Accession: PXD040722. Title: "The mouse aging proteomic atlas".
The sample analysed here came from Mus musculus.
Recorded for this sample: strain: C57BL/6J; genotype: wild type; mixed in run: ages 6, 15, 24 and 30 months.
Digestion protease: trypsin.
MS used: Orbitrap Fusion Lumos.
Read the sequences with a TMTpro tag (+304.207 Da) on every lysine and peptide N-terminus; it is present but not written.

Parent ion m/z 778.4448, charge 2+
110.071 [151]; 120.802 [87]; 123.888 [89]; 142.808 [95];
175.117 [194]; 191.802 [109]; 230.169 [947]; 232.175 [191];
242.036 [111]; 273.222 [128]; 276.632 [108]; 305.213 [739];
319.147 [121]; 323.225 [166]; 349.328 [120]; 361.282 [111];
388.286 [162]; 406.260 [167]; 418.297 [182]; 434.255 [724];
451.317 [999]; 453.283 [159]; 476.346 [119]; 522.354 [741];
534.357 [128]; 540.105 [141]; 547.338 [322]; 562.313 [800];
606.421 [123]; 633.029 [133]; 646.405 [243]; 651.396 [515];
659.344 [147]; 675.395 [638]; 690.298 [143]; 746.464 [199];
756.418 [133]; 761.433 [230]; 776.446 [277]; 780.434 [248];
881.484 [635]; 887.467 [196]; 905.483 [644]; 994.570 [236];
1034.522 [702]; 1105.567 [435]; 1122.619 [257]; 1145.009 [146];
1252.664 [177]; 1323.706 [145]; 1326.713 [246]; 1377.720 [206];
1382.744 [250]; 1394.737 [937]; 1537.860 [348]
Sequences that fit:
- EQLTEEAK 99%
Theoretical neutral mass: 1554.8750 Da; Taxon: Mus musculus
Peak assignments: cleaved tag (305.213); a_1 (406.260); b_1 (434.255); y_1 (451.317); y_2 (522.354); b_2 (562.313); y_3 (651.396); b_3 (675.395); b_4 (776.446); y_4 (780.434); y_5 (881.484); b_5-H2O (887.467); b_5 (905.483); y_6 (994.570); b_6 (1034.522); b_7 (1105.567); y_7 (1122.619)